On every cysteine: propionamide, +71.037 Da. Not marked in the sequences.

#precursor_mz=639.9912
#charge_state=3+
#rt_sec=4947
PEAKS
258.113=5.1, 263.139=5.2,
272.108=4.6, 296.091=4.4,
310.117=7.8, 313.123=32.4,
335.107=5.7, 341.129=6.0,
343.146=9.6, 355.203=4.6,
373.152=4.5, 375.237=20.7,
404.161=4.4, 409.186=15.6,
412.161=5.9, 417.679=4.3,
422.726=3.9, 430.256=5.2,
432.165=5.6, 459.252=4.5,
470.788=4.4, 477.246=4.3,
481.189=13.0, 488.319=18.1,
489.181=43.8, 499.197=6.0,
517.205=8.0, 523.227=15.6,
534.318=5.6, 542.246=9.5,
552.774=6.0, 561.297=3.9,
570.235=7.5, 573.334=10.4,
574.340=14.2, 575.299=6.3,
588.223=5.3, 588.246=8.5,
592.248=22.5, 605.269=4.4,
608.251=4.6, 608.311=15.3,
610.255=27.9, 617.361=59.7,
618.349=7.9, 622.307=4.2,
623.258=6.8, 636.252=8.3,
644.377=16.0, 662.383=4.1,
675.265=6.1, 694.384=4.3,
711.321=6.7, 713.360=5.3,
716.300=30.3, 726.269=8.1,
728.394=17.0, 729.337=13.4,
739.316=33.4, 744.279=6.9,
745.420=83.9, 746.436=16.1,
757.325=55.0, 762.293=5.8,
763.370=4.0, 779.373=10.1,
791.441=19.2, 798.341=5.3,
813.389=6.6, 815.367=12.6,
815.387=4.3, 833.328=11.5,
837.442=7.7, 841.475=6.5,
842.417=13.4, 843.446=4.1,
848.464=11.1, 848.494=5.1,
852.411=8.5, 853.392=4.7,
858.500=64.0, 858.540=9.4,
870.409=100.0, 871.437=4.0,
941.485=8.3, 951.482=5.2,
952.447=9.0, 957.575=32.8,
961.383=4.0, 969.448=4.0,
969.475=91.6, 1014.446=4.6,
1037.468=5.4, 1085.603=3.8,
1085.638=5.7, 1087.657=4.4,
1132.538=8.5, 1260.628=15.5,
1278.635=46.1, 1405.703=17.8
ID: ACPCASSAQVLQELLSR (confident, 99%)
Modified residues: only the fixed ones
Chemical formula: C79H136N24O27S2
Calculated mass: 1916.9448 Da
Explained intensity: 27%
Backbone bonds with an ion: 11 of 16
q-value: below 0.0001
From protein: Tenascin-R (TNR, Q92752)
Position in protein: 124-140
Organism: Homo sapiens
Observed mass: 1916.952 Da
Labelled peaks: b3+ at 343.146, y3+ at 375.237, y4+ at 488.319, internal PCASS at 517.205, y9-H2O++ at 534.318, b5+ at 588.223, internal PCASSA at 588.246, y5+ at 617.361, b6+ at 675.265, y6-NH3+ at 728.394, b7-H2O+ at 744.279, y6+ at 745.420, b7+ at 762.293, b8+ at 833.328, y7-NH3+ at 841.475, y7+ at 858.500, y8+ at 957.575, b9+ at 961.383, y9+ at 1085.638

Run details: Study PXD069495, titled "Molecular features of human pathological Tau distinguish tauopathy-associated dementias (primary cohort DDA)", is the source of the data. Sample origin: Homo sapiens. Sample details: material: cerebral cortex; clinical group: chronic traumatic encephalopathy; extract: sarkosyl-insoluble fraction. Digestion protease: trypsin. The data come from timsTOF Pro.